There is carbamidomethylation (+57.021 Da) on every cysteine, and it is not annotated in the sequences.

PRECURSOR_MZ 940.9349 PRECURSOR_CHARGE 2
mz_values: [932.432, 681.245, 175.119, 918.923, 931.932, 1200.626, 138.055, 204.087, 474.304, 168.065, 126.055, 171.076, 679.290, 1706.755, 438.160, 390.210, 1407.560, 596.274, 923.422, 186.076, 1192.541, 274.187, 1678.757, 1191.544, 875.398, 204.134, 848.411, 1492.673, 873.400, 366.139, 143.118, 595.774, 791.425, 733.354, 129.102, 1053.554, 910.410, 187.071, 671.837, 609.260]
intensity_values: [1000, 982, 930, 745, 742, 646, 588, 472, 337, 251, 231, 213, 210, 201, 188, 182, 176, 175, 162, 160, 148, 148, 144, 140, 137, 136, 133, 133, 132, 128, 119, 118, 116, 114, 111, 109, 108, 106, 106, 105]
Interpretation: GTQEQDFYVTSETVVR plus a sodium ion in place of a proton (+21.982 Da), site not determined
P(correct): 40%
Alternatives: other (60%)
Fragment ions: 175.119 (y1) | 274.187 (y2) | 438.160 (b4) | 474.304 (y4) | 681.245 (b6) | 791.425 (y7) | 931.932 (precursor-18^2) | 932.432 (precursor-18^2 13C) | 1053.554 (y9) | 1200.626 (y10) | 1407.560 (b12) | 1678.757 (a15) | 1706.755 (b15)

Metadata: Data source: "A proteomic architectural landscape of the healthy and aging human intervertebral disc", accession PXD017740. Sample: Homo sapiens. Proteolysis was carried out with trypsin. The measurements used Orbitrap Fusion Lumos as the mass spectrometer and HCD for fragmentation.